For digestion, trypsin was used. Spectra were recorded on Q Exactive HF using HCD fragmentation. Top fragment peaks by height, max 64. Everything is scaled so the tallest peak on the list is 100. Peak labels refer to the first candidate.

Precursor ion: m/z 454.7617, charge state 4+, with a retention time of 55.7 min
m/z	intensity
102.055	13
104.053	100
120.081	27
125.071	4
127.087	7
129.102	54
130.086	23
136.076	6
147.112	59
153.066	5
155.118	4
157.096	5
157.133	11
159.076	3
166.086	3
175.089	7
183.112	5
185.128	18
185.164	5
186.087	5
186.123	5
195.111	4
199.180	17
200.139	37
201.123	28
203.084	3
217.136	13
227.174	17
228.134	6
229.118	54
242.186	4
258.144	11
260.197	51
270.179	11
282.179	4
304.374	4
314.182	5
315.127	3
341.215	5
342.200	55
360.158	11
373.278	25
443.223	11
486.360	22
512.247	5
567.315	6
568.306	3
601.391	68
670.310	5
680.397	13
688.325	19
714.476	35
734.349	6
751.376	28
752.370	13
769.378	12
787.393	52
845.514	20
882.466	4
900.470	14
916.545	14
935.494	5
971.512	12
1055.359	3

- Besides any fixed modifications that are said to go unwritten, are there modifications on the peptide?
  None to report.

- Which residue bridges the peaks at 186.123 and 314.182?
  Gap of 128.059 observed, consistent with residue mass 128.059 for glutamine (Q).

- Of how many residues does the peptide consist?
  The peptide has 17 residues.

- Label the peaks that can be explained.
  imm E at 102.055 | imm M at 104.053 | y1-H2O at 129.102 | y1-NH3 at 130.086 | y1 at 147.112 | internal GV at 157.096 | internal IA-CO at 157.133 | internal TG at 159.076 | internal AM-CO at 175.089 | internal IA at 185.128 | internal GQ at 186.087 | b2 at 186.123 | internal LL-CO at 199.180 | internal ID-CO at 201.123 | internal AM at 203.084 | internal LL at 227.174 | internal ID at 229.118 | y2-H2O at 242.186 | internal TGV at 258.144 | y2 at 260.197 | internal GVI at 270.179 | b3 at 314.182 | internal GQE at 315.127 | internal GVIA at 341.215 | internal IDL at 342.200 | internal MID at 360.158 | y3 at 373.278 | b4 at 443.223 | y4 at 486.360 | b5-H2O at 512.247 | y5 at 601.391 | b7-H2O at 670.310 | b7 at 688.325 | y6 at 714.476 | b8-H2O at 769.378 | b8 at 787.393 | y7 at 845.514 | b9-H2O at 882.466 | b9 at 900.470 | y8 at 916.545 | b10 at 971.512

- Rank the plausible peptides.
  #1 KGQESTGVIAMIDLLIK [confident]

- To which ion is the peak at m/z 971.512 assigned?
  The peak at m/z 971.512 is b10: the first 10 residues (KGQESTGVIA), charge 1+.

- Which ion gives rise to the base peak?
  Peak at m/z 104.053, assigned imm M: the immonium ion of methionine.

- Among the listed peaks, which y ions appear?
  y1, y2, y3, y4, y5, y6, y7 and y8.

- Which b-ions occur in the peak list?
  b2, b3, b4, b7, b8, b9 and b10.